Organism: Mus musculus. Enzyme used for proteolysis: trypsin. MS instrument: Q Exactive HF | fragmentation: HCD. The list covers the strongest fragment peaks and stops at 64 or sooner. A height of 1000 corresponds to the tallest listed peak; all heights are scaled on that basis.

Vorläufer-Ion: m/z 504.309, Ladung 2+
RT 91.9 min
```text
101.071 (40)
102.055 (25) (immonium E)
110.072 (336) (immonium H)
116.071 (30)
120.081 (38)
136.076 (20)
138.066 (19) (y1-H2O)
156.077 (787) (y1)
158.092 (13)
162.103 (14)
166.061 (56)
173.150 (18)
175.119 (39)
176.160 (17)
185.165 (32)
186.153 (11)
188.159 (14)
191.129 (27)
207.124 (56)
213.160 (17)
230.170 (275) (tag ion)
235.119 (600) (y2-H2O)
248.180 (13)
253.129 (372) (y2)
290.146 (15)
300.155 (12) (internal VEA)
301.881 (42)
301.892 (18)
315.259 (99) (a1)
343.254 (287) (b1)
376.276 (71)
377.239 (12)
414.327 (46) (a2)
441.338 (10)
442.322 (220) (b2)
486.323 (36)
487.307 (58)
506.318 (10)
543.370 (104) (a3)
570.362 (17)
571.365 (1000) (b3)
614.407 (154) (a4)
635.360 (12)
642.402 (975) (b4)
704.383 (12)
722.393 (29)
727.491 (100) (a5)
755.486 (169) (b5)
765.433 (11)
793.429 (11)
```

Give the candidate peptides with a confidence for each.
#1 [+229.1629]-LVEALPH (confidence 0.98)

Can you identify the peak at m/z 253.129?
m/z: 253.129 | Ion: y2 | Description: the last 2 residues (PH), charge 1+

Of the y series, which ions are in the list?
y1 and y2.